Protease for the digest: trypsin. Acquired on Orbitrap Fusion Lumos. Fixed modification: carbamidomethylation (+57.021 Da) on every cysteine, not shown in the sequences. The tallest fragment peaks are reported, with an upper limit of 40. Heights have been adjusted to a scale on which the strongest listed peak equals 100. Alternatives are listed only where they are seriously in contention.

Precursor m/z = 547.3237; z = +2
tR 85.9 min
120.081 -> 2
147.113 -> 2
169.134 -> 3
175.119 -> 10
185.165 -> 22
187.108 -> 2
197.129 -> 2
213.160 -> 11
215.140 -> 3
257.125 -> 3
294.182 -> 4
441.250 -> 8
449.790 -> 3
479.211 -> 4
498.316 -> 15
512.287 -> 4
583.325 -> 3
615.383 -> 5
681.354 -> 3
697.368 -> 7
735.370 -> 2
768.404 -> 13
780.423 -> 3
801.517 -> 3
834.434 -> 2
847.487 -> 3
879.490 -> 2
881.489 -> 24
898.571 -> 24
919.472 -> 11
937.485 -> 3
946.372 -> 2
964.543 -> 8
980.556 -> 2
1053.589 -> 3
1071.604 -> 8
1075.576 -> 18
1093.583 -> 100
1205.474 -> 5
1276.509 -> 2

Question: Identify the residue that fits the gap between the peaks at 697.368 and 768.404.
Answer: The interval measures 71.036 and matches alanine (A), residue mass 71.037.

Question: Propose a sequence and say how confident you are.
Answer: LVLANAAFFK
P(correct): 0.99
Close rivals: none

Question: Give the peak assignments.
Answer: 147.113 y1, 294.182 y2, 441.250 y3, 512.287 y4, 583.325 y5, 697.368 y6, 768.404 y7, 881.489 y8, 980.556 y9, 213.160 b2, 185.165 a2, 257.125 int(ANA), 120.081 imm(F)

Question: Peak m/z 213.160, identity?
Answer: The annotation at m/z 213.160 is b2, which stands for the first 2 residues (LV), charge 1+.

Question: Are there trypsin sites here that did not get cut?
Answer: No, none.

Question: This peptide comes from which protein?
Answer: Serpin domain-containing protein (g.38630, A0A1B6G556, Cuerna arida), residues 216 to 225.